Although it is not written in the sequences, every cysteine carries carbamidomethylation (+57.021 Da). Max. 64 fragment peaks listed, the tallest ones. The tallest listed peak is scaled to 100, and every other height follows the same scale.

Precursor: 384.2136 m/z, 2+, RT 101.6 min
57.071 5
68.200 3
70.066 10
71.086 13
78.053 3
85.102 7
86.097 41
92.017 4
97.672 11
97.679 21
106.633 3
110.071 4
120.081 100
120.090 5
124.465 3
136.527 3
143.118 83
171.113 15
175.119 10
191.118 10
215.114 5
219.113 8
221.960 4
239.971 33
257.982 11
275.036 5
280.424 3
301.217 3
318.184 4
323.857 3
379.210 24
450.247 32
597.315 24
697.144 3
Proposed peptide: GLFAFGR - secure, 98%
Formula: C37H54N10O8
Calculated monoisotopic mass: 766.4126 Da
Precursor error: +0.0 ppm
Backbone bonds with an ion: 4 of 6
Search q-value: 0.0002
Protein: rRNA adenine N(6)-methyltransferase (LtaPh_3508900, A0A640KTY2)
Precursor neutral mass: 766.413 Da
Residues the ladder does not order: G1-L2, F5-G6
Peak identities:
86.097: immonium L/I
120.081: immonium F
143.118: a2
171.113: b2
175.119: y1
191.118: internal FA-CO
215.114: y2-NH3
219.113: internal FA
318.184: b3
379.210: y3
450.247: y4
597.315: y5

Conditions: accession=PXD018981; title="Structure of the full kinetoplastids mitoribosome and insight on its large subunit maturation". The study's record names Leishmania tarentolae and Trypanosoma cruzi cruzi. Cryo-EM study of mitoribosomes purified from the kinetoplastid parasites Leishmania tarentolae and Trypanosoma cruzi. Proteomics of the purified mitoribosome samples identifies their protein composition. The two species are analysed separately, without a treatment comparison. Proteins were digested with trypsin. These are HCD spectra acquired on Q Exactive.